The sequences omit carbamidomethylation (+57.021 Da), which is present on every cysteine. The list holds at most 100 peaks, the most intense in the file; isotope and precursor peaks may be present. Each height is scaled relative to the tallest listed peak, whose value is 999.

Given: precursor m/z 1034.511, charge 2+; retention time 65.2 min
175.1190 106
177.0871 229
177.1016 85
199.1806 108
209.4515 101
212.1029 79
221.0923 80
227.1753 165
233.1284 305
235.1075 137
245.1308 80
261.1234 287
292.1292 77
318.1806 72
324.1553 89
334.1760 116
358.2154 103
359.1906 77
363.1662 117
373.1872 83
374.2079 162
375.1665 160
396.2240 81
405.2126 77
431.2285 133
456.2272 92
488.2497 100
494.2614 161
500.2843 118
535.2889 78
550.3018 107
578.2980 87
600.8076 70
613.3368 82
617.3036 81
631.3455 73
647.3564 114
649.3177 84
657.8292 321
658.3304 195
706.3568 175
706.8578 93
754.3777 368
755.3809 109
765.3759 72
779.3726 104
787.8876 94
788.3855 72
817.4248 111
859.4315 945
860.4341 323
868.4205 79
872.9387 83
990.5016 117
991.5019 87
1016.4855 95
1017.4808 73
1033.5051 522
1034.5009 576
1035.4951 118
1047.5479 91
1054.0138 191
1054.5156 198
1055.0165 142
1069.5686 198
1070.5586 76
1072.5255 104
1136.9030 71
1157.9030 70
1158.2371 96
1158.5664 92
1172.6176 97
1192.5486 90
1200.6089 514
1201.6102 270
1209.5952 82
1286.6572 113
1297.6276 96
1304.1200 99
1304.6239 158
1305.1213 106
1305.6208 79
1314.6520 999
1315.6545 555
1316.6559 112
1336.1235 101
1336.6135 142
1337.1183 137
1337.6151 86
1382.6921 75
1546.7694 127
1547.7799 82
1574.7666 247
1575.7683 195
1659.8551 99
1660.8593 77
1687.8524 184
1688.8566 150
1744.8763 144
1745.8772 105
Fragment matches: y2 +SA at 177.0871; y3 +F at 324.1553; y5 +LG at 494.2614; y7 +PY at 754.3777; y8 +N at 868.4205; y11 +PLM at 1209.5952; b4 at 500.2843; b5 +F at 647.3564; b7 +PD at 859.4315; b9 +PL at 1069.5686; b9(2+) at 535.2889; b10 +M at 1200.6089; b10(2+) at 600.8076; b11 +N at 1314.6520; b11(2+) at 657.8292; b12(2+) +P at 706.3568; b13 +Y at 1574.7666; b13(2+) at 787.8876; b14 +L at 1687.8524; b15 +G at 1744.8763; b15(2+) at 872.9387; y4-H2O at 363.1662; b11-NH3 at 1297.6276; b11-NH3(2+) at 649.3177; b13-NH3(2+) at 779.3726; a10 at 1172.6176; a11 at 1286.6572; a13 at 1546.7694; a14 at 1659.8551; internal NP at 212.1029; internal PY-CO at 233.1284; internal FS at 235.1075; internal FP at 245.1308; internal PY at 261.1234; internal GFS at 292.1292; internal LGF at 318.1806; internal YLG at 334.1760; internal PYL at 374.2079; internal NPY at 375.1665; internal LGFS at 405.2126; internal PYLG at 431.2285; internal PLMN at 456.2272; internal NPYL at 488.2497; internal PYLGF at 578.2980; b11(2+) 13C at 658.3304; b12(2+) 13C at 706.8578; y7 13C at 755.3809; b13(2+) 13C at 788.3855; b7 13C at 860.4341; b10 13C at 1201.6102; b11 13C at 1315.6545; b11 13C2 at 1316.6559; a13 13C at 1547.7799; b13 13C at 1575.7683; a14 13C at 1660.8593; b14 13C at 1688.8566; b15 13C at 1745.8772
Shortlist:
  IETRFPDPLMNPYLGFSA, 0.99
PTMs: none | Chemical formula: C96H142N22O27S | Monoisotopic mass: 2067.0135 Da | Share of listed intensity explained: 66% | Cleavages seen: 11 of 17 | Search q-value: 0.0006 | Protein: Glutamine synthetase (glnA1, Q0K990) | Position in protein: 359-376 | Measured neutral mass: 2067.007 Da | Termini: one end was not made by the enzyme | Residues the ladder does not order: I1-R4, P6-D7, P8-L9, S17-A18

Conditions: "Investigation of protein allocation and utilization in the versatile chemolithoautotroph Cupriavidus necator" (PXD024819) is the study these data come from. This sample is of Cupriavidus necator H16 origin. Conditions of this sample: strain: H16 (DSM 428); genome: GCA_000009285.2; material: whole cells; setting: chemostat steady state; medium: minimal medium, ammonium limitation (fructose carbon source); dilution rate: 0.20 per hour. The peptides result from digestion with trypsin. Data were collected with HCD fragmentation on Q Exactive HF.